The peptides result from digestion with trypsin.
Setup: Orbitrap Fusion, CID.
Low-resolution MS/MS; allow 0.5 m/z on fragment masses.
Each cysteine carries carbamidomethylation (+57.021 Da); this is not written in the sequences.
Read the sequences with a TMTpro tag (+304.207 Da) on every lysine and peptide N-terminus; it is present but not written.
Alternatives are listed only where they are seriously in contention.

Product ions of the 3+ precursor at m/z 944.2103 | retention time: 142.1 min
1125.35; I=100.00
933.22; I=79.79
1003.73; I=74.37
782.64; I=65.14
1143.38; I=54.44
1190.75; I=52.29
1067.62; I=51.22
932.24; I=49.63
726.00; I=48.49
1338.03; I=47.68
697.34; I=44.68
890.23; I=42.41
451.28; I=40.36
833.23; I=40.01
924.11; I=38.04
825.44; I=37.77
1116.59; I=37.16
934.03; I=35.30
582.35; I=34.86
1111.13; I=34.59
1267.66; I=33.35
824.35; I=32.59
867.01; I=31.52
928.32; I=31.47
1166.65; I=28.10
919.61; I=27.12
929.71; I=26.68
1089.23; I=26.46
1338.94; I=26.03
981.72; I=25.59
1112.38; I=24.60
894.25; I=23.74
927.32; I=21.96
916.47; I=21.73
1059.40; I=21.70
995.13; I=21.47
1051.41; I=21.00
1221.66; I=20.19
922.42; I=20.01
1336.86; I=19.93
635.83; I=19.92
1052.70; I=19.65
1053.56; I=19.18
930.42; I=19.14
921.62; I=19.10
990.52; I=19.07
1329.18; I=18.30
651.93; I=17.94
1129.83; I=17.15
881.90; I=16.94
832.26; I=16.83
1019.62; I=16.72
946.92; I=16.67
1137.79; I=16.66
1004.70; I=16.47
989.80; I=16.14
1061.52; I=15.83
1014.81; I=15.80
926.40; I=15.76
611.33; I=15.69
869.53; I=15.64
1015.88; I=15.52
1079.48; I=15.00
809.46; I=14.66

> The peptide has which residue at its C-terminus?
That is lysine (K).

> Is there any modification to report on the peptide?
The answer is no.

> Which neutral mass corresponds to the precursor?
Computed: 2829.609 Da. Method: (m/z − 1.00728) × 3.

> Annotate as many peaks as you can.
y1 at 451.28, y2 at 582.35, y3 at 697.34, y4 at 825.44, y6 at 1052.70, y7 at 1166.65, y8 at 1267.66, y13++ at 926.40, b5 at 1221.66, b5++ at 611.33, b7++ at 726.00, b8++ at 782.64, b9++ at 833.23, b10++ at 890.23, b11++ at 946.92, b12++ at 1003.73, b13++ at 1067.62, b14++ at 1125.35, b15++ at 1190.75

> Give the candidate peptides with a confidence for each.
LKEEITQLTNNLQDMK
Conf.: very strong
Runners-up: none found

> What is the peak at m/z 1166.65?
The signal at m/z 1166.65 is annotated y7: the last 7 residues (NNLQDMK), charge 1+.

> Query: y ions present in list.
y1, y2, y3, y4, y6, y7, y8 and y13.